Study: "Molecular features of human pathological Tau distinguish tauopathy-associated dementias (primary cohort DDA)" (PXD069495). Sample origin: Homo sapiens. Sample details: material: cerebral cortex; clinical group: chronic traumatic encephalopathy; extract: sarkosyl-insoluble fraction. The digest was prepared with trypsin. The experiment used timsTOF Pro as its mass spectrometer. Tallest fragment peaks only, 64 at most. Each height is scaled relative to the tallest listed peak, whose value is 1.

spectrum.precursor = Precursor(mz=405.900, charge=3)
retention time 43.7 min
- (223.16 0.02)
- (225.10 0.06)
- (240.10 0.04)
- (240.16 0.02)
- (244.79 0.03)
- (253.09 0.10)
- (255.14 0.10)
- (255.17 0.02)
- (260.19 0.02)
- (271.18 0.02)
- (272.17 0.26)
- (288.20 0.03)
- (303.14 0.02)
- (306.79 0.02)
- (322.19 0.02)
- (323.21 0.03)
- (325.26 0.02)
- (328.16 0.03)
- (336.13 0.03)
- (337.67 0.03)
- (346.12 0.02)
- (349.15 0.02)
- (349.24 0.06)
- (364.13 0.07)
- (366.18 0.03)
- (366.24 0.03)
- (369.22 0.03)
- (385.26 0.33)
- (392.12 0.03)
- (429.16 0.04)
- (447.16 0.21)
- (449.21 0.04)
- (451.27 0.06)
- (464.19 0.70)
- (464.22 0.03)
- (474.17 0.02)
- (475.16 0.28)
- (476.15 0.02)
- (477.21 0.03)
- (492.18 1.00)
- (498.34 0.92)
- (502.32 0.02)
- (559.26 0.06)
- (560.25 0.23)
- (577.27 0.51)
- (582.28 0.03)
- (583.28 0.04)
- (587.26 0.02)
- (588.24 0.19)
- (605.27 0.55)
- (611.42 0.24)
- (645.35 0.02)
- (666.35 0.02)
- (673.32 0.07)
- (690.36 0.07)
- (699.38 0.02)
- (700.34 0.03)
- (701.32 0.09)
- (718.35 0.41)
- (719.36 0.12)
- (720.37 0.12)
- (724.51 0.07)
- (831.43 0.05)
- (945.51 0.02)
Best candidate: [Glu->pyro-Glu]-EQDHIIIIPR
Estimated confidence: 0.70
Alternative assignments: -
Fragment assignments: int(DH-CO) = 225.10, b2 = 240.10, int(DH) = 253.09, y2-NH3 = 255.14, y2 = 272.17, b5++ = 303.14, int(DHI) = 366.18, y3 = 385.26, a4 = 464.19, b4-NH3 = 475.16, b4 = 492.18, y4 = 498.34, a5 = 577.27, b5-H2O = 587.26, b5-NH3 = 588.24, b5 = 605.27, y5 = 611.42, a6 = 690.36, b6-H2O = 700.34, b6-NH3 = 701.32, b6 = 718.35, y6 = 724.51, b7 = 831.43